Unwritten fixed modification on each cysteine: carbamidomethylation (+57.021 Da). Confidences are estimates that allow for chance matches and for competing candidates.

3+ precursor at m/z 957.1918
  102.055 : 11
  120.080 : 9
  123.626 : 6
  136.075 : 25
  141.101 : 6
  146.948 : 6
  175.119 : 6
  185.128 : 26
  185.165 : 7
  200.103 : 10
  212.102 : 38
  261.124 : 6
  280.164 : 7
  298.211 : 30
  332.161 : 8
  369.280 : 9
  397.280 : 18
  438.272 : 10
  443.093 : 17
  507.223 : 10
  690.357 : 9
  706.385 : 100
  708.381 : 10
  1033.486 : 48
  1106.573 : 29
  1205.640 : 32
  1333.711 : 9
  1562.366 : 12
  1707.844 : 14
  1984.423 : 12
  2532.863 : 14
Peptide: IALVLGSGLGDLANELQVDATIPYASIR (confidence 90%)
Modified residues: none
Chemical formula: C128H213N33O41
Precursor error: -2.1 ppm
Matched intensity: 54%
Precursor neutral mass: 2868.554 Da
Ions assigned: 102.055: imm. E | 136.075: imm. Y | 175.119: y1+ | 185.128: b2+ | 261.124: internal-PY | 298.211: b3+ | 332.161: internal-PYA | 397.280: b4+ | 706.385: y6+ | 1106.573: y10+ | 1205.640: y11+ | 1333.711: y12+

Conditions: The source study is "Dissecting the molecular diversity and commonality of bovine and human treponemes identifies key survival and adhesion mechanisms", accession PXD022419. Recorded for this sample: material: cell pellet. Digestion enzyme: trypsin. Instrument = Q Exactive.